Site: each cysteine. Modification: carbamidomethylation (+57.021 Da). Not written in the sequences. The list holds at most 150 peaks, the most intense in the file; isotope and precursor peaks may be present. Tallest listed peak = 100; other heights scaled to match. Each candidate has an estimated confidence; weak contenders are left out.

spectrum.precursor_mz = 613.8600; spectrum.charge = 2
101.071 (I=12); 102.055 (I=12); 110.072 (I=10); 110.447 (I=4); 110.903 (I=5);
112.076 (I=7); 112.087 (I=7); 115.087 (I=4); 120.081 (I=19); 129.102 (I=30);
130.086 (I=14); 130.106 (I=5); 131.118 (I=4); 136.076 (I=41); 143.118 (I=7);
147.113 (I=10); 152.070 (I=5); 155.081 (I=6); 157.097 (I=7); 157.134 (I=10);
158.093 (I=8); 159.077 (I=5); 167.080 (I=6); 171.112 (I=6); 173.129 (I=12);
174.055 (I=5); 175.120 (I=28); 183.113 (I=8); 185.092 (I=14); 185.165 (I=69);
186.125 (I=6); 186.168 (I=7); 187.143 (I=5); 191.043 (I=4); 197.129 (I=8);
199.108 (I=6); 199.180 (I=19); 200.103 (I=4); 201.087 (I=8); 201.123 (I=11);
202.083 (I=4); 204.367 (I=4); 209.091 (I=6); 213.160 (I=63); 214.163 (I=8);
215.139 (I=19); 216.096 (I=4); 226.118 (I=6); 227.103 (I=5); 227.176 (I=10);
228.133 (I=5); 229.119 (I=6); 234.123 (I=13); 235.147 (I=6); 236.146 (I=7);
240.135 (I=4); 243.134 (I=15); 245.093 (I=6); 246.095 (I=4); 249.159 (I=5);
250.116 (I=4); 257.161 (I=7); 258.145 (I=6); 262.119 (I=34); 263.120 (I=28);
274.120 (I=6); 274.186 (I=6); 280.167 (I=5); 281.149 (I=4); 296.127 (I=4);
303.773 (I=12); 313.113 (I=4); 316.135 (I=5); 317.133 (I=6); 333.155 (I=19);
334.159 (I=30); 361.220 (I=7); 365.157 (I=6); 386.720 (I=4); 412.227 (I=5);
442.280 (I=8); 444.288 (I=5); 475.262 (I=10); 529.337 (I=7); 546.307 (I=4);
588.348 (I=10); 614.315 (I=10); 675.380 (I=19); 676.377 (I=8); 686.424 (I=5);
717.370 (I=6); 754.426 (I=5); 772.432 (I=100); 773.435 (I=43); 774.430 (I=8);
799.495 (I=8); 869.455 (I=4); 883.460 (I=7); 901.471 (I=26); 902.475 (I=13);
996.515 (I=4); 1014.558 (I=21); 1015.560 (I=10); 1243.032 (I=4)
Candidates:
* VLIEPSINSVR | 99%
Precursor error: +2.0 ppm | Explained intensity: 41% | Backbone bonds with an ion: 9 of 10 | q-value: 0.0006 | From protein: Actin-related protein 2/3 complex subunit 4 (Arpc4, Q9VMH2) | Order not shown by the fragments: V1-L2
Fragment matches: immonium E = 102.055, immonium R-17 = 112.087, y1-17 = 158.093, y1 = 175.120, a2 = 185.165, a2 M+1 = 186.168, b2 = 213.160, b2 M+1 = 214.163, y2-17 = 257.161, y2 = 274.186, y3 = 361.220, y7^2 = 386.720, y4 = 475.262, y5 = 588.348, y6 = 675.380, y6 M+1 = 676.377, y7-18 = 754.426, y7 = 772.432, y7 M+1 = 773.435, y8-18 = 883.460, y8 = 901.471, y8 M+1 = 902.475, y9 = 1014.558, y9 M+1 = 1015.560

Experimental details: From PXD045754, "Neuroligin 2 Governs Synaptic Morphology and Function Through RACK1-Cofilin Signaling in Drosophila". This one is from Drosophila melanogaster. The study asks how Drosophila Neuroligin 2 (DNlg2) controls F-actin assembly at the neuromuscular junction. Mass spectrometry was used to find DNlg2-interacting proteins. One experiment used GFP-Trap pull-down of EGFP-tagged DNlg2 against a GFP-only control. The other used GST pull-downs of the extracellular and intracellular DNlg2 fragments incubated with adult fly head lysate. Recorded for this sample: extract: affinity pull-down. Protein cleavage by trypsin. How were the spectra acquired? On Q Exactive, using HCD.